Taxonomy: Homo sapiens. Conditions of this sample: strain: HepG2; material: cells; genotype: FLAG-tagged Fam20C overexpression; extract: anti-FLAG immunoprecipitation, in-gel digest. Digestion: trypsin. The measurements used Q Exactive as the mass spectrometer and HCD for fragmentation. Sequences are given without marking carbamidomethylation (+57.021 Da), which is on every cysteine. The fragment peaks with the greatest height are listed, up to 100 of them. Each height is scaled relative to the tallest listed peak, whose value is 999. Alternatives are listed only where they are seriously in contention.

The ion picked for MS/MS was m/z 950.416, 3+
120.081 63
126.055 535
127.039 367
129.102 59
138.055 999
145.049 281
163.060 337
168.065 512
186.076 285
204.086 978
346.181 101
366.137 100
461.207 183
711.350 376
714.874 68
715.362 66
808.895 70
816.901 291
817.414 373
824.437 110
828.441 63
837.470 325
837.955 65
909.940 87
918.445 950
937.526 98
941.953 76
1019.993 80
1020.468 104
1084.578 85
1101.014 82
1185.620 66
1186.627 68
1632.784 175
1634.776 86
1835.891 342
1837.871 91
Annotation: 346.181 (y3 +NGR) | 461.207 (y4 +D) | 711.350 (y6 +HL) | 824.437 (y7 +I) | 937.526 (y8 +I) | 1084.578 (y9 +F) | 1185.620 (y10 +T) | 714.874 (y12(2+) +NE) | 138.055 (oxonium HexNAc fragment) | 168.065 (oxonium HexNAc-2H2O) | 186.076 (oxonium HexNAc-H2O) | 204.086 (oxonium HexNAc) | 366.137 (oxonium HexHexNAc) | 816.901 (Y0(2+)) | 918.445 (Y1(2+)) | 1019.993 (Y2(2+)) | 1101.014 (Y3(2+)) | 1632.784 (Y0) | 1835.891 (Y1) | 120.081 (F immonium) | 1186.627 (y10 M+1)
Putative peptide: FGN[Glycan:HexNAc2Hex5]ETFIIHLDNGR, 90%
Elemental formula: C119H185N23O57 | Calculated mass: 2848.2285 Da | Explained intensity: 67% | Source protein: Extracellular serine/threonine protein kinase FAM20C (FAM20C, Q8IXL6) | Organism: Homo sapiens